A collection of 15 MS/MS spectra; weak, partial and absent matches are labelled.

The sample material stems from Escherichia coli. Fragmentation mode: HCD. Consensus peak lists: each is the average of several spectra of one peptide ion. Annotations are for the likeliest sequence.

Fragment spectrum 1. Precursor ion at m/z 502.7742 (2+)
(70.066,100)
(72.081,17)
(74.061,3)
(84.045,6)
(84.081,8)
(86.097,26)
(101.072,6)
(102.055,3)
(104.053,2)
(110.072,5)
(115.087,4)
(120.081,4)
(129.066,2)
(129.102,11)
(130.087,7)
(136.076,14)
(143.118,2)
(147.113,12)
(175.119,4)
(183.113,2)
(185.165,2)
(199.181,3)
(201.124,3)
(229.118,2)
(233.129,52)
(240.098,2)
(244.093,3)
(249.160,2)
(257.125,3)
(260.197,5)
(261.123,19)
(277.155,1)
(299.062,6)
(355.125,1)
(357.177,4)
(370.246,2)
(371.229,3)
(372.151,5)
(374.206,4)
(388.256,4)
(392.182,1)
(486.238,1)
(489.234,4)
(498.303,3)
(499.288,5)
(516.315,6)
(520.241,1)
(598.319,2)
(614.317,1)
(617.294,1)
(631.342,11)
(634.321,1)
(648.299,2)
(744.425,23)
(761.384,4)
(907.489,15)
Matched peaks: 147.113 [y1] | 260.197 [y2] | 388.256 [y3] | 516.315 [y4] | 631.342 [y5] | 744.425 [y6] | 907.489 [y7] | 261.123 [b2] | 374.206 [b3] | 489.234 [b4] | 617.294 [b5] | 129.102 [y1-H2O] | 130.087 [y1-NH3] | 370.246 [y3-H2O] | 371.229 [y3-NH3] | 498.303 [y4-H2O] | 499.288 [y4-NH3] | 614.317 [y5-NH3] | 233.129 [a2] | 201.124 [int LD-CO] | 229.118 [int LD] | 244.093 [int DQ] | 249.160 [int YL-CO] | 257.125 [int QQ] | 277.155 [int YL] | 357.177 [int LDQ] | 372.151 [int DQQ] | 392.182 [int YLD] | 520.241 [int YLDQ] | 70.066 [imm P] | 84.045 [imm Q-NH3] | 84.081 [imm K-NH3] | 86.097 [imm L/I] | 101.072 [imm Q] | 136.076 [imm Y]
Top hit: PYLDQQLK
Confidence in the match: 0.99
Close rivals: nothing close
Calculated monoisotopic mass: 1003.5338 Da

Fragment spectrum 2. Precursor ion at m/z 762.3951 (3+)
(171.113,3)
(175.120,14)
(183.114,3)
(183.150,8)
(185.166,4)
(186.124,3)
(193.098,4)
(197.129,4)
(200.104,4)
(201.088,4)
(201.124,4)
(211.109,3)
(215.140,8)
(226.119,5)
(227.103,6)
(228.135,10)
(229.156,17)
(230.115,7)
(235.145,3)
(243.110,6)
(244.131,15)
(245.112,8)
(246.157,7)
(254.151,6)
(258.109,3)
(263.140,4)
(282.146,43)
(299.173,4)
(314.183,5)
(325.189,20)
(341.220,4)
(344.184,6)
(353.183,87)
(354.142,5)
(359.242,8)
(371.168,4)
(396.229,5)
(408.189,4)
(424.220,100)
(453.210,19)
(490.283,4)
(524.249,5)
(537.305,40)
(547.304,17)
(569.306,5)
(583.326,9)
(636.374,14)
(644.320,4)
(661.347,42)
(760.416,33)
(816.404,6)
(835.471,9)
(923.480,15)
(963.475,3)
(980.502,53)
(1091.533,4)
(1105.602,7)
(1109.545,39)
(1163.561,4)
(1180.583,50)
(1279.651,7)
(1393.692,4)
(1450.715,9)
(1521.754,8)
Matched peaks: 175.120 [y1] | 246.157 [y2] | 359.242 [y3] | 490.283 [y4] | 547.304 [y5] | 661.347 [y6] | 760.416 [y7] | 923.480 [y8] | 980.502 [y9] | 1109.545 [y10] | 1180.583 [y11] | 1279.651 [y12] | 1393.692 [y13] | 1450.715 [y14] | 1521.754 [y15] | 211.109 [b2] | 282.146 [b3] | 353.183 [b4] | 424.220 [b5] | 537.305 [b6] | 636.374 [b7] | 835.471 [b9] | 1105.602 [b12] | 644.320 [y6-NH3] | 963.475 [y9-NH3] | 1091.533 [y10-H2O] | 1163.561 [y11-NH3] | 816.404 [y16-H2O++] | 193.098 [b2-H2O] | 183.114 [a2] | 254.151 [a3] | 325.189 [a4] | 396.229 [a5] | 171.113 [int VA] | 200.104 [int QA] | 201.088 [int AE] | 228.135 [int VQ] | 235.145 [int YV-CO] | 243.110 [int AGN] | 258.109 [int AEG] | 263.140 [int YV] | 299.173 [int VQA] | 341.220 [int LVQ] | 371.168 [int QAGN]
Top hit: Q(pyro)VAAALVQAGNVAEGYVNGMLAR
Confidence in the match: 0.99
Close rivals: nothing close
Calculated monoisotopic mass: 2284.1634 Da

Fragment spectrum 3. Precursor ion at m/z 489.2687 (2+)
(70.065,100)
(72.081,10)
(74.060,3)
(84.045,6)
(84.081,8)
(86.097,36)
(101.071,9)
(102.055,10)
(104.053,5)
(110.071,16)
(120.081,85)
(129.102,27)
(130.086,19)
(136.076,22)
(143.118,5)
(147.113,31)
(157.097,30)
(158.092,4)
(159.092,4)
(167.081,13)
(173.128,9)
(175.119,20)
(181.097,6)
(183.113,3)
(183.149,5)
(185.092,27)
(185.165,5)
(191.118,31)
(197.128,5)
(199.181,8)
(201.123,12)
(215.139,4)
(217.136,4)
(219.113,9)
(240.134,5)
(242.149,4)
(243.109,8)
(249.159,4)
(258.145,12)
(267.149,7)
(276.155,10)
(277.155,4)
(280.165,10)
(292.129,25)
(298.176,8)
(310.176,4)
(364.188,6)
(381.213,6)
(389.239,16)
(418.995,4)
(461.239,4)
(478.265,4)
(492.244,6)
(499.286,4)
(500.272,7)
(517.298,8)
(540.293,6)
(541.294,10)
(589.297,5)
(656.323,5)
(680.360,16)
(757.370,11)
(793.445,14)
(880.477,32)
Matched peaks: 147.113 [y1] | 276.155 [y2] | 389.239 [y3] | 517.298 [y4] | 680.360 [y5] | 793.445 [y6] | 880.477 [y7] | 185.092 [b2] | 298.176 [b3] | 461.239 [b4] | 589.297 [b5] | 129.102 [y1-H2O] | 130.086 [y1-NH3] | 258.145 [y2-H2O] | 499.286 [y4-H2O] | 500.272 [y4-NH3] | 167.081 [b2-H2O] | 280.165 [b3-H2O] | 157.097 [a2] | 173.128 [int SL-CO] | 183.113 [int SL-H2O] | 201.123 [int SL] | 242.149 [int QL] | 249.159 [int LY-CO] | 277.155 [int LY] | 292.129 [int YQ] | 364.188 [int SLY] | 492.244 [int SLYQ] | 70.065 [imm P] | 84.045 [imm E-H2O] | 84.081 [imm K-NH3] | 86.097 [imm L/I] | 101.071 [imm Q] | 102.055 [imm E] | 136.076 [imm Y]
Top hit: PSLYQLEK
Confidence in the match: 0.99
Close rivals: nothing close
Calculated monoisotopic mass: 976.5229 Da

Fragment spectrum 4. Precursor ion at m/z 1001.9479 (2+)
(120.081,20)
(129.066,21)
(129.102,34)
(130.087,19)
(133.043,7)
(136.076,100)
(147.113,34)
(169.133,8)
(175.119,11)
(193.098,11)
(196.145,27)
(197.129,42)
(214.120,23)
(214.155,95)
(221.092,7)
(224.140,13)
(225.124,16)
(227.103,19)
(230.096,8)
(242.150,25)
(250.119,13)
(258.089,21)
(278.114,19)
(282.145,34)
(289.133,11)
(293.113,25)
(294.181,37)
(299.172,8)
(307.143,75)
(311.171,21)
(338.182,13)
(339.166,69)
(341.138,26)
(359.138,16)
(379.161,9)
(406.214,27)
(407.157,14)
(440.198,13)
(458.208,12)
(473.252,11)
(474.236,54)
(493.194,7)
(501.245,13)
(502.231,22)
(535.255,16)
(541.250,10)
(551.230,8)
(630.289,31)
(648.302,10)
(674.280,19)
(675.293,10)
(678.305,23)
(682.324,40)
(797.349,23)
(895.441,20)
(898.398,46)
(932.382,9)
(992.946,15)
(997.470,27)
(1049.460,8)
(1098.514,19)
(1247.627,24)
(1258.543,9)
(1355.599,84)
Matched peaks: 147.113 [y1] | 307.143 [y2] | 406.214 [y3] | 535.255 [y4] | 682.324 [y5] | 797.349 [y6] | 898.398 [y7] | 997.470 [y8] | 1098.514 [y9] | 1258.543 [y10] | 1355.599 [y11] | 678.305 [y11++] | 242.150 [b2] | 299.172 [b3] | 648.302 [b6] | 129.102 [y1-H2O] | 130.087 [y1-NH3] | 289.133 [y2-H2O] | 541.250 [y9-NH3++] | 224.140 [b2-H2O] | 225.124 [b2-NH3] | 282.145 [b3-NH3] | 338.182 [b4-H2O] | 339.166 [b4-NH3] | 501.245 [b5-H2O] | 502.231 [b5-NH3] | 630.289 [b6-H2O] | 214.155 [a2] | 992.946 [precursor-H2O++] | 193.098 [int GY-CO] | 221.092 [int GY] | 227.103 [int EP] | 230.096 [int PC(cam)-CO] | 258.089 [int PC(cam)] | 278.114 [int GGY] | 293.113 [int YE] | 359.138 [int PC(cam)T] | 407.157 [int GGYE] | 458.208 [int PC(cam)TV] | 493.194 [int TDFE] | 674.280 [int PC(cam)TVTD] | 120.081 [imm F] | 133.043 [imm C(cam)] | 136.076 [imm Y] | 675.293 [int PC(cam)TVTD 13C]
Top hit: QIGGYEPC(cam)TVTDFEVC(cam)K
Confidence in the match: 0.99
Close rivals: nothing close
Calculated monoisotopic mass: 2001.8812 Da

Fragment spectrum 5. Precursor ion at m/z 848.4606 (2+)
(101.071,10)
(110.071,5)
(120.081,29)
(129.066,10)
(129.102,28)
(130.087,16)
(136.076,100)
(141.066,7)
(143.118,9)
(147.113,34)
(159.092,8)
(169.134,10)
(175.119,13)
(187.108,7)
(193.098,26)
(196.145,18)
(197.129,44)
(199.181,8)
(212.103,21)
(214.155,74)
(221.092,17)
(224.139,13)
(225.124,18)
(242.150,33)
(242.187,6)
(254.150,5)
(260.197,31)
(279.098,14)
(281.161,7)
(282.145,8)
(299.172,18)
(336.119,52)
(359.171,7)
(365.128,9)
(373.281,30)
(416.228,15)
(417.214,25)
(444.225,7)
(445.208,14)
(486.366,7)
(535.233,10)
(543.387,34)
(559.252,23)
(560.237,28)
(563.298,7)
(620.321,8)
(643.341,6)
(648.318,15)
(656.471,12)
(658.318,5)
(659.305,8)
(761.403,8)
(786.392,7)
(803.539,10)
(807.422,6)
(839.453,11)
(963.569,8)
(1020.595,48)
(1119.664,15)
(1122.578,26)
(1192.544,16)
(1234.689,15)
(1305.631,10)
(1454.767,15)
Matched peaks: 147.113 [y1] | 260.197 [y2] | 373.281 [y3] | 486.366 [y4] | 543.387 [y5] | 656.471 [y6] | 803.539 [y7] | 963.569 [y8] | 1020.595 [y9] | 1119.664 [y10] | 1234.689 [y11] | 1454.767 [y13] | 242.150 [b2] | 299.172 [b3] | 129.102 [y1-H2O] | 130.087 [y1-NH3] | 242.187 [y2-H2O] | 224.139 [b2-H2O] | 225.124 [b2-NH3] | 281.161 [b3-H2O] | 282.145 [b3-NH3] | 444.225 [b4-H2O] | 445.208 [b4-NH3] | 559.252 [b5-H2O] | 560.237 [b5-NH3] | 658.318 [b6-H2O] | 659.305 [b6-NH3] | 1192.544 [b11-H2O] | 1305.631 [b12-H2O] | 101.071 [a1] | 214.155 [a2] | 839.453 [precursor-H2O++] | 193.098 [int GY-CO] | 221.092 [int GY] | 279.098 [int YD] | 336.119 [int GYD] | 365.128 [int GC(cam)F] | 120.081 [imm F] | 136.076 [imm Y]
Top hit: QLGYDVGC(cam)FIGIILK
Confidence in the match: 0.99
Close rivals: nothing close
Calculated monoisotopic mass: 1694.9066 Da

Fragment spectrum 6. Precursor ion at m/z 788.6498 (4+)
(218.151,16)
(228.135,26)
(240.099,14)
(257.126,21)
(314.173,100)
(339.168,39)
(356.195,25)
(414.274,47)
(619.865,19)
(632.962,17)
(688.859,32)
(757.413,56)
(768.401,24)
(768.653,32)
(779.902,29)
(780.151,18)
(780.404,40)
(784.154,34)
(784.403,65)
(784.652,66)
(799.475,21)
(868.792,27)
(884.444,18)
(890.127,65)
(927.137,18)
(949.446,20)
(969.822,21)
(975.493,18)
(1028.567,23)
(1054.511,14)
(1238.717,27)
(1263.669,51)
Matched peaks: 218.151 [y2] | 414.274 [y4] | 799.475 [y7] | 1238.717 [y11] | 619.865 [y11++] | 757.413 [y14++] | 890.127 [y23+++] | 975.493 [y25+++] | 228.135 [b2] | 356.195 [b3] | 339.168 [b3-NH3] | 784.154 [precursor-H2O++++] | 784.403 [precursor-NH3++++] | 257.126 [int QQ] | 784.652 [precursor-NH3++++ 13C]
Top hit: QVQQPVMDRYQQHGM(ox)APLTQEQKPVAK
Confidence in the match: 0.80
Close rivals: QVQQPVM(ox)DRYQQHGMAPLTQEQKPVAK, 0.10
The doubt is over which residue is modified.

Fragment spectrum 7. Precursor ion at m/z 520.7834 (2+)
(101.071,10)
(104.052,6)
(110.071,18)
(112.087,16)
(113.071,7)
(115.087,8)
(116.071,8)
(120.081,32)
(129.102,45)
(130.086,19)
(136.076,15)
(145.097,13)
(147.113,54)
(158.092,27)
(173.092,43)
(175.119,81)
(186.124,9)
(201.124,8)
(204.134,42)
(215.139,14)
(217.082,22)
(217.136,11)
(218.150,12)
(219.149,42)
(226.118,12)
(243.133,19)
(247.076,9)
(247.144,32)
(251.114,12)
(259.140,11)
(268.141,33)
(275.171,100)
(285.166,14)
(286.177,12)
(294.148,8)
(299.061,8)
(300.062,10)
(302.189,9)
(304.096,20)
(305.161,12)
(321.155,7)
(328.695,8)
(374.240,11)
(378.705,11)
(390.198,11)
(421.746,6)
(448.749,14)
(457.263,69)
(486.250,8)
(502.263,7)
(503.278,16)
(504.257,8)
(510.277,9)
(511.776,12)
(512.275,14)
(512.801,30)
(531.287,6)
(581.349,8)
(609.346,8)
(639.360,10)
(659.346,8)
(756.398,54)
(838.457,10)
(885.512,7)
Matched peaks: 175.119 [y1] | 531.287 [y4] | 659.346 [y5] | 756.398 [y6] | 378.705 [y6++] | 285.166 [b2] | 510.277 [b4] | 609.346 [b5] | 158.092 [y1-NH3] | 268.141 [b2-NH3] | 101.071 [a1] | 581.349 [a5] | 511.776 [precursor-H2O++] | 512.275 [precursor-NH3++] | 112.087 [imm R-NH3]
Top hit: QRPQVQER
Confidence in the match: 0.99
Close rivals: nothing close
Calculated monoisotopic mass: 1039.5523 Da

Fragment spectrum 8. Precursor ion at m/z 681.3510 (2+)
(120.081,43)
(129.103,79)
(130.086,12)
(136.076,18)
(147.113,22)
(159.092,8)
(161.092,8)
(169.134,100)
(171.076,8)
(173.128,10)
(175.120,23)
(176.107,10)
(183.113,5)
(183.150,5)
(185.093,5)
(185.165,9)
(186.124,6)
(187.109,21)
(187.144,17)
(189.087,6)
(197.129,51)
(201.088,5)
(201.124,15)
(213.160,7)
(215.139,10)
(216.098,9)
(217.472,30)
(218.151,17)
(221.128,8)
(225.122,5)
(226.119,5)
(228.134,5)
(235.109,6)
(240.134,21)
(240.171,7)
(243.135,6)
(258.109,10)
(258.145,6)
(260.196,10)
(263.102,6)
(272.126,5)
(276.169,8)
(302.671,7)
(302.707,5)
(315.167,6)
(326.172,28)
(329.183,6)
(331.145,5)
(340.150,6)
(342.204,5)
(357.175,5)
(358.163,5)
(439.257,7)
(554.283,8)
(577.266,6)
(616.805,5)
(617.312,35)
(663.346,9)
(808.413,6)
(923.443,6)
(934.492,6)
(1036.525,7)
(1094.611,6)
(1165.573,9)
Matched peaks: 218.151 [y2] | 808.413 [y7] | 923.443 [y8] | 1036.525 [y9] | 1165.573 [y10] | 197.129 [b2] | 326.172 [b3] | 439.257 [b4] | 554.283 [b5] | 201.124 [y2-NH3] | 329.183 [y3-H2O] | 169.134 [a2] | 315.167 [int SQV] | 340.150 [int ELD-H2O] | 342.204 [int VEL] | 357.175 [int QVE] | 358.163 [int ELD] | 120.081 [imm F]
Top hit: PVELDFSQVEKA
Confidence in the match: 0.90
Close rivals: nothing close
Calculated monoisotopic mass: 1360.6874 Da

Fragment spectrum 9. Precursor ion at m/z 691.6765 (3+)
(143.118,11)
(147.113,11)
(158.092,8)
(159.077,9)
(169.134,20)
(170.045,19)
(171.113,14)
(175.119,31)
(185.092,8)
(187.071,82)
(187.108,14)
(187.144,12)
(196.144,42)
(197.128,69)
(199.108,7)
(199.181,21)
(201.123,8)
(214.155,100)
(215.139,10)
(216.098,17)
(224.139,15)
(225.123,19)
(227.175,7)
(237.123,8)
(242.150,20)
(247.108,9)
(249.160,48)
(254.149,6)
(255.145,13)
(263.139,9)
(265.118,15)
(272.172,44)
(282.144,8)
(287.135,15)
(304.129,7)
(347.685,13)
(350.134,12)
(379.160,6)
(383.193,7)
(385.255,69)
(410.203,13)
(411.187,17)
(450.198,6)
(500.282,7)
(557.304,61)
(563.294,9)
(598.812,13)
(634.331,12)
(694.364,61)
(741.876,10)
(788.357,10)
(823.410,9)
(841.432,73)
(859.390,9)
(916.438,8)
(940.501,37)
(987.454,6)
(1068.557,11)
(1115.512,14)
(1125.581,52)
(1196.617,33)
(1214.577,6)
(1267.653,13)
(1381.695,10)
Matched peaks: 175.119 [y1] | 272.172 [y2] | 385.255 [y3] | 500.282 [y4] | 557.304 [y5] | 694.364 [y6] | 347.685 [y6++] | 841.432 [y7] | 940.501 [y8] | 1068.557 [y9] | 1125.581 [y10] | 563.294 [y10++] | 1196.617 [y11] | 598.812 [y11++] | 1267.653 [y12] | 634.331 [y12++] | 1381.695 [y13] | 741.876 [y14++] | 823.410 [y15++] | 916.438 [y17++] | 242.150 [b2] | 158.092 [y1-NH3] | 255.145 [y2-NH3] | 224.139 [b2-H2O] | 225.123 [b2-NH3] | 282.144 [b3-NH3] | 410.203 [b4-H2O] | 411.187 [b4-NH3] | 788.357 [b7-H2O] | 859.390 [b8-H2O] | 987.454 [b10-H2O] | 1115.512 [b11-H2O] | 1214.577 [b12-H2O] | 214.155 [a2] | 143.118 [int IG-CO] | 159.077 [int GE-CO] | 171.113 [int IG] | 187.071 [int GE] | 216.098 [int TN] | 237.123 [int YT-CO] | 247.108 [int YT-H2O] | 265.118 [int YT] | 287.135 [int TNA] | 350.134 [int GEY] | 379.160 [int YTN] | 383.193 [int GDIP] | 450.198 [int YTNA]
Top hit: QIGEYTNAAGQVFHGDIPR
Confidence in the match: 0.99
Close rivals: nothing close
Calculated monoisotopic mass: 2072.0076 Da

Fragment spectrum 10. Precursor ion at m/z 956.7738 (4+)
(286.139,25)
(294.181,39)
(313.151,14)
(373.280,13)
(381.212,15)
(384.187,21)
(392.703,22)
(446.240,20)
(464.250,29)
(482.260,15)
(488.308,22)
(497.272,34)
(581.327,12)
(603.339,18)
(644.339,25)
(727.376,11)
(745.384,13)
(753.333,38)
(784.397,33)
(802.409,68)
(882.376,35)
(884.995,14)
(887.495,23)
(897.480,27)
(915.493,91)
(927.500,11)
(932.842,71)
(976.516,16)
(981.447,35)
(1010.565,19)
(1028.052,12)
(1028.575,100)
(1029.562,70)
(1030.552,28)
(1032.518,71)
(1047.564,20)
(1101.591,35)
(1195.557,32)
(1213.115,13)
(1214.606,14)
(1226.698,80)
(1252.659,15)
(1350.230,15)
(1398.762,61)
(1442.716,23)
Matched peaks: 373.280 [y3] | 488.308 [y4] | 603.339 [y5] | 1226.698 [y12] | 1028.052 [y20++] | 1101.591 [y21++] | 1350.230 [y26++] | 1398.762 [y27++] | 932.842 [y27+++] | 313.151 [b3] | 384.187 [b4] | 497.272 [b5] | 644.339 [b6] | 745.384 [b7] | 802.409 [b8] | 915.493 [b9] | 1028.575 [b10] | 727.376 [b7-H2O] | 784.397 [b8-H2O] | 897.480 [b9-H2O] | 1010.565 [b10-H2O] | 887.495 [a9] | 294.181 [int PPV] | 381.212 [int PPVS] | 482.260 [int PPVST] | 1029.562 [b10 13C] | 1030.552 [b10 13C2]
Top hit: PQSALFTGIIPPVSTIFTADGQLDKPGTAALIDDLIK
Confidence in the match: 0.90
Close rivals: nothing close
Calculated monoisotopic mass: 3823.0659 Da

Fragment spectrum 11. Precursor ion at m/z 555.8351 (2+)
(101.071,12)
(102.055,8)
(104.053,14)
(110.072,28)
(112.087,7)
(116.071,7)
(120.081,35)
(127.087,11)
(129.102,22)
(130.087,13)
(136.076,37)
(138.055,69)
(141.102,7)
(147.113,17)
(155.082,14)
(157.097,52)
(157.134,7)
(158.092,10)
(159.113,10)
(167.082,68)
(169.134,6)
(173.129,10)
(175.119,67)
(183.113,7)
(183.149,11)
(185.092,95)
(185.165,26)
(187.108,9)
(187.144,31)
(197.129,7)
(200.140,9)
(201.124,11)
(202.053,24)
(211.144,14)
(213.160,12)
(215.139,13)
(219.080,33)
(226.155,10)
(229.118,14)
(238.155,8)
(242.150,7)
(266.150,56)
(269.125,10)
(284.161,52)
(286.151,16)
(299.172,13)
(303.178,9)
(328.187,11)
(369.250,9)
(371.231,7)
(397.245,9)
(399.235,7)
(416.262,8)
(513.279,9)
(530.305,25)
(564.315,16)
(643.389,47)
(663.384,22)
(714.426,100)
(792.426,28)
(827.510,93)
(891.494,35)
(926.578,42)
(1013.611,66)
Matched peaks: 175.119 [y1] | 303.178 [y2] | 416.262 [y3] | 530.305 [y4] | 643.389 [y5] | 714.426 [y6] | 827.510 [y7] | 926.578 [y8] | 1013.611 [y9] | 185.092 [b2] | 284.161 [b3] | 397.245 [b4] | 158.092 [y1-NH3] | 286.151 [y2-NH3] | 399.235 [y3-NH3] | 513.279 [y4-NH3] | 167.082 [b2-H2O] | 266.150 [b3-H2O] | 157.097 [a2] | 369.250 [a4] | 159.113 [int SV-CO] | 185.165 [int VL-CO] | 187.108 [int SV] | 213.160 [int VL] | 242.150 [int IQ] | 299.172 [int ALN] | 371.231 [int SVLA] | 101.071 [imm Q] | 112.087 [imm R-NH3]
Top hit: PSVLALNIQR
Confidence in the match: 0.99
Close rivals: nothing close
Calculated monoisotopic mass: 1109.6557 Da

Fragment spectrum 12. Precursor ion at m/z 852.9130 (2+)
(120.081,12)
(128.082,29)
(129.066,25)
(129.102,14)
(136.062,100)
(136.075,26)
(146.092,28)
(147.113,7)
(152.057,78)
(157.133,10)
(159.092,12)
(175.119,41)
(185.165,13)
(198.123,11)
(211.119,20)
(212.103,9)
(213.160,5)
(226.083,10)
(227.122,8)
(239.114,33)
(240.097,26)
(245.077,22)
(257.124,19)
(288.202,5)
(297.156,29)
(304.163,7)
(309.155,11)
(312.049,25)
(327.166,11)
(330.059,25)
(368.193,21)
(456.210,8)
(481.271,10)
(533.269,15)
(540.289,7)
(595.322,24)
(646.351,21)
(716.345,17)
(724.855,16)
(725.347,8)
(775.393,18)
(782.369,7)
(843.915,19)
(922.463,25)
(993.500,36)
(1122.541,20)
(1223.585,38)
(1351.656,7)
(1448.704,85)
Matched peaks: 175.119 [y1] | 304.163 [y2] | 533.269 [y5] | 646.351 [y6] | 775.393 [y7] | 922.463 [y8] | 993.500 [y9] | 1122.541 [y10] | 1223.585 [y11] | 1351.656 [y12] | 1448.704 [y13] | 724.855 [y13++] | 257.124 [b2] | 716.345 [y13-NH3++] | 239.114 [b2-H2O] | 240.097 [b2-NH3] | 843.915 [precursor-H2O++] | 309.155 [int PQT-H2O] | 327.166 [int PQT] | 456.210 [int PQTE] | 120.081 [imm F] | 725.347 [y13++ 13C]
Top hit: QQPQTEAFELSAAER
Confidence in the match: 0.99
Close rivals: nothing close
Calculated monoisotopic mass: 1703.8115 Da

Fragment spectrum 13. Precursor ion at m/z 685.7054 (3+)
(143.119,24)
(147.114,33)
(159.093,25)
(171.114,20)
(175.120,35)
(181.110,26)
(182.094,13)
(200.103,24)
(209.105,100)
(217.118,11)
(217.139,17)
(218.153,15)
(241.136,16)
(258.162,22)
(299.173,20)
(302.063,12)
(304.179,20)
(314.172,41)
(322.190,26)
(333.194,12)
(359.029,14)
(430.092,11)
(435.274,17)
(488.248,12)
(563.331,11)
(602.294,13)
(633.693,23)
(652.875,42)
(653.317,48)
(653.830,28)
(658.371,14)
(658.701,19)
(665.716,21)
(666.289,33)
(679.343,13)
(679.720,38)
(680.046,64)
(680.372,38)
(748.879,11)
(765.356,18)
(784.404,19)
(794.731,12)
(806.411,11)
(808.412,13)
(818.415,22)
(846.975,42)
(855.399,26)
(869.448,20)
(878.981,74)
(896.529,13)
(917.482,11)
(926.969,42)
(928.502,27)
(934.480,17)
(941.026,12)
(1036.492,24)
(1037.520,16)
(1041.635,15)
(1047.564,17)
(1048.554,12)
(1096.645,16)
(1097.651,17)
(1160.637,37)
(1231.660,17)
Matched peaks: 175.120 [y1] | 666.289 [y6] | 765.356 [y7] | 488.248 [y9++] | 878.981 [y16++] | 928.502 [y17++] | 200.103 [b2] | 299.173 [b3] | 602.294 [y6-CH4SO] | 846.975 [y16-CH4SO++] | 182.094 [b2-H2O] | 1160.637 [b11-NH3] | 679.720 [precursor-H2O+++] | 680.046 [precursor-NH3+++] | 680.372 [precursor-NH3+++ 13C]
Top hit: QAVPTLRADKPLVGTGM(ox)ER
Confidence in the match: 0.90
Close rivals: nothing close
Calculated monoisotopic mass: 2054.0943 Da

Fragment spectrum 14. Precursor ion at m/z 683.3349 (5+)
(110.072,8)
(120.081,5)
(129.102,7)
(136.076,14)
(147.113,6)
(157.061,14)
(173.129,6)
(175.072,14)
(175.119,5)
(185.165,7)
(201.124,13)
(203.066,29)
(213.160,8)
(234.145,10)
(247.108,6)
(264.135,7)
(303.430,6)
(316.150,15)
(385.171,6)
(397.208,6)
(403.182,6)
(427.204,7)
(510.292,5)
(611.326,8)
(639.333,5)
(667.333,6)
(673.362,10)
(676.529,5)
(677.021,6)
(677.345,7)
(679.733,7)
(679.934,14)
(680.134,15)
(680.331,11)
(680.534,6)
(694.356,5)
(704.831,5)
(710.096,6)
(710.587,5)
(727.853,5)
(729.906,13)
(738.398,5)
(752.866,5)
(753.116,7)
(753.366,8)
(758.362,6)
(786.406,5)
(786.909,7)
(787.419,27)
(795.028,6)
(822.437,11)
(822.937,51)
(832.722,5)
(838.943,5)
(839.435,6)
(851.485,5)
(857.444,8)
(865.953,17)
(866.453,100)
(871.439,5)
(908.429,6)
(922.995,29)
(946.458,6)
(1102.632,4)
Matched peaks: 175.119 [y1] | 427.204 [y3] | 611.326 [y5] | 758.362 [y6] | 871.439 [y7] | 704.831 [y12++] | 795.028 [y19+++] | 832.722 [y20+++] | 908.429 [y22+++] | 694.356 [y6-CH4SO] | 673.362 [b6-NH3] | 264.135 [a2] | 679.733 [precursor-H2O^5] | 679.934 [precursor-NH3^5] | 110.072 [imm H] | 136.076 [imm Y] | 680.134 [precursor-NH3^5 13C] | 680.331 [precursor-NH3^5 13C2] | 680.534 [precursor-NH3^5 13C3]
Top hit: QYITALNIIHYMHDKYSYEASLM(ox)ALHDR
Confidence in the match: 0.90
Close rivals: nothing close
Calculated monoisotopic mass: 3411.6380 Da

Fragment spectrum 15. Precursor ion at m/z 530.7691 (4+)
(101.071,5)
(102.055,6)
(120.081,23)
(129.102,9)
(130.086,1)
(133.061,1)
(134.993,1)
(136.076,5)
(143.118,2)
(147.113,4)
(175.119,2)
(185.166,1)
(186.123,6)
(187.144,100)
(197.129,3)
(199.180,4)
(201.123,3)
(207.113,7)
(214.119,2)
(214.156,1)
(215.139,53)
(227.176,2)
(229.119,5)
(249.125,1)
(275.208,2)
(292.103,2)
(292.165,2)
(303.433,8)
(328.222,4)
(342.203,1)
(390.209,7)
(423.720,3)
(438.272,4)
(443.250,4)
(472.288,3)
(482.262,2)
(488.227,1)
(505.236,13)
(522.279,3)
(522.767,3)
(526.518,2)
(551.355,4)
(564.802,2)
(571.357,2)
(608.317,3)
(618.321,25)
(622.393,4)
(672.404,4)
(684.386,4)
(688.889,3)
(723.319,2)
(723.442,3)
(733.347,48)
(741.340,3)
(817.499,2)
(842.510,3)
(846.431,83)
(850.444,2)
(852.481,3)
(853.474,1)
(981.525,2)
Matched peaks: 147.113 [y1] | 275.208 [y2] | 438.272 [y3] | 551.355 [y4] | 622.393 [y5] | 723.442 [y6] | 852.481 [y7] | 981.525 [y8] | 564.802 [y9++] | 608.317 [y10++] | 129.102 [y1-H2O] | 130.086 [y1-NH3] | 482.262 [b4-NH3] | 741.340 [b7-NH3] | 488.227 [b9-NH3++] | 101.071 [a1] | 214.156 [a2] | 526.518 [precursor-NH3++++] | 102.055 [imm E] | 120.081 [imm F] | 136.076 [imm Y] | 853.474 [y7 13C]
Top hit: QLEKGDSFSFEETALYKK
Confidence in the match: 0.90
Close rivals: nothing close
Calculated monoisotopic mass: 2119.0474 Da